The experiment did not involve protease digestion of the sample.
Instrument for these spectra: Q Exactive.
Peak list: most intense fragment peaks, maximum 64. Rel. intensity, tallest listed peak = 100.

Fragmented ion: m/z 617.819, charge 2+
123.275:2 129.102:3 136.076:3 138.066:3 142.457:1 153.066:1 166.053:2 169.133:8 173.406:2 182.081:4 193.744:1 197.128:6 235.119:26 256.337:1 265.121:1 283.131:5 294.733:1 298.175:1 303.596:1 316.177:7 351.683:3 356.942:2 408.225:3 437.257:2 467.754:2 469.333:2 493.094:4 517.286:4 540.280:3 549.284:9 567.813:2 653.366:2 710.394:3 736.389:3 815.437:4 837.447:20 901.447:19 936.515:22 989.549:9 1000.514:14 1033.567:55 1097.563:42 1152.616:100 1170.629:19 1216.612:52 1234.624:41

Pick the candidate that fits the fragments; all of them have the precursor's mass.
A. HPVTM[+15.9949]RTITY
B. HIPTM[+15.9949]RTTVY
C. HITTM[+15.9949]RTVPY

Selected: A, HPVTM[+15.9949]RTITY. Per candidate, the matched b and y ions number 8 for A, 3 for B and 3 for C.

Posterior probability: 99%
Ion assignments:
* 182.081 = y1
* 283.131 = y2
* 653.366 = y5
* 901.447 = y7
* 1000.514 = y8
* 1097.563 = y9
* 549.284 = y9^2
* 235.119 = b2
* 265.121 = y2-H2O
* 837.447 = y7-CH4SO
* 936.515 = y8-CH4SO
* 1033.567 = y9-CH4SO
* 517.286 = y9-CH4SO^2
* 540.280 = y9-H2O^2
* 316.177 = b3-H2O
* 467.754 = b8-H2O^2
* 989.549 = b9-CH4SO
* 1234.624 = prec
* 298.175 = internal PVT
* 136.076 = immonium Y